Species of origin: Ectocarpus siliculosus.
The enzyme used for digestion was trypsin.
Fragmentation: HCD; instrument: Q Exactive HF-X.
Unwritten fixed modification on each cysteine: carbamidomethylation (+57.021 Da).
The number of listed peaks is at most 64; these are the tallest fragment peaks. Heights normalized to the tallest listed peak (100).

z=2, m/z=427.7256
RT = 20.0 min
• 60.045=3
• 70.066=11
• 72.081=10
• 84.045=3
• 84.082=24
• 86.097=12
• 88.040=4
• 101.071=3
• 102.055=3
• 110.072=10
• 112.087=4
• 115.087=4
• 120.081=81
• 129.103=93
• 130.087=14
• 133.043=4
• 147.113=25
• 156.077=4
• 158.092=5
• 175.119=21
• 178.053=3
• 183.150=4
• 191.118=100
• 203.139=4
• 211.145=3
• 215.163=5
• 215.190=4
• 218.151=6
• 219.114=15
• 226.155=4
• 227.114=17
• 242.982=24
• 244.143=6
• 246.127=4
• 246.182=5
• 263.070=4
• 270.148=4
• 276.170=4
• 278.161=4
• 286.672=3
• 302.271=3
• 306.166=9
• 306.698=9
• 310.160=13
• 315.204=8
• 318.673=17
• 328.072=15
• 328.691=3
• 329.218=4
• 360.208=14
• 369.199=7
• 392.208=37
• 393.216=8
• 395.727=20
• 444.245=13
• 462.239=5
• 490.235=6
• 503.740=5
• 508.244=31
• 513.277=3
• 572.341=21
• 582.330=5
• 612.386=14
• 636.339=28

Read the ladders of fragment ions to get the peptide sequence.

A neutral mass of 853.437 Da follows from the precursor at m/z 427.7256 with charge 2+.

Beginning at water plus a proton (19.018), read the y ions from the C-terminus:
y1 147.113: +128.095 = K
y2 246.182: +99.069 = V
y3 393.216: +147.034 = M(+15.99)
y4 508.244: +115.028 = D
y5 636.339: +128.095 = K
Subtracting the last y ion from MH+: 218.10 = a gap that could be A + F

b ions read from the N-terminal end; the starting point is a proton (1.007):
b2 219.114: +218.107 = a gap that could be A + F
b4 462.239: +243.125 = a gap that could be D + K, or R + S
Gap between the last b ion and the whole peptide (MH+, less water): 374.19 = a gap, not read here

Partial sequence: [218.107]KDM(+15.99)VK.

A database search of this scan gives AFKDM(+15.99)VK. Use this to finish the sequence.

218.107: AF, 218.106 by calculation
Calculated mass 853.437 Da; observed 853.437 Da.

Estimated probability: 0.99
Ions assigned: 191.118 a2 | 129.103 y1-H2O | 120.081 Imm-F | 392.208 y6++ | 508.244 y4 | 636.339 y5 | 147.113 y1 | 84.082 Imm-K-NH3 | 572.341 y5-CH4SO | 395.727 parent-CH4SO++ | 318.673 y5++ | 219.114 b2 | 360.208 y6-CH4SO++ | 130.087 y1-NH3 | 310.160 y5-NH3++ | 444.245 y4-CH4SO | 72.081 Imm-V | 393.216 y3 | 490.235 y4-H2O | 462.239 b4 | 246.182 y2 | 329.218 y3-CH4SO | 276.170 internal FK | 88.040 Imm-D | 263.070 internal DM(+15.99) | 286.672 y5-CH4SO++